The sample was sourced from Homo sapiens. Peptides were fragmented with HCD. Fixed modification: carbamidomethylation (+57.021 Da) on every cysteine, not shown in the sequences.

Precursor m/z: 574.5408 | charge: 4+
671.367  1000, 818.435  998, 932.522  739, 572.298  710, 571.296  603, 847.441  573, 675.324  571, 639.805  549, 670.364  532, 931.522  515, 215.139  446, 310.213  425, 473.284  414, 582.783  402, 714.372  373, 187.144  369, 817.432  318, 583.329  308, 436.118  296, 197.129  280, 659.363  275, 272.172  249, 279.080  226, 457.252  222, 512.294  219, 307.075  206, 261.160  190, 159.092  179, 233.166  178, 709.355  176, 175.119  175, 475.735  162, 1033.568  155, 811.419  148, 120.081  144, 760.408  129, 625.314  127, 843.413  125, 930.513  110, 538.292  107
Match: RMIHGNPSGVDNAVSTWGGALR
Estimated confidence: very high, 99%
Formula: C97H155N33O30S | Organism: Homo sapiens | Order not shown by the fragments: R1-H4, G5-N6, P7-G9, V10-D11, G18-L21
Explained peaks:
671.367  1000 (n/a), 818.435  998 (n/a), 932.522  739 (n/a), 572.298  710 (n/a), 571.296  603 (n/a), 847.441  573 (y8), 675.324  571 (b13²⁺), 639.805  549 (b12²⁺), 670.364  532 (n/a), 931.522  515 (n/a), 215.139  446 (n/a), 310.213  425 (n/a), 473.284  414 (y5), 582.783  402 (b11²⁺), 714.372  373 (n/a), 187.144  369 (n/a), 817.432  318 (n/a), 583.329  308 (n/a), 436.118  296 (n/a), 197.129  280 (n/a), 659.363  275 (y6), 272.172  249 (n/a), 279.080  226 (n/a), 457.252  222 (n/a), 512.294  219 (n/a), 307.075  206 (n/a), 261.160  190 (n/a), 159.092  179 (W immonium), 233.166  178 (n/a), 709.355  176 (b6), 175.119  175 (y1), 475.735  162 (b9²⁺), 1033.568  155 (n/a), 811.419  148 (n/a), 120.081  144 (n/a), 760.408  129 (y7), 625.314  127 (n/a), 843.413  125 (n/a), 930.513  110 (n/a), 538.292  107 (b4)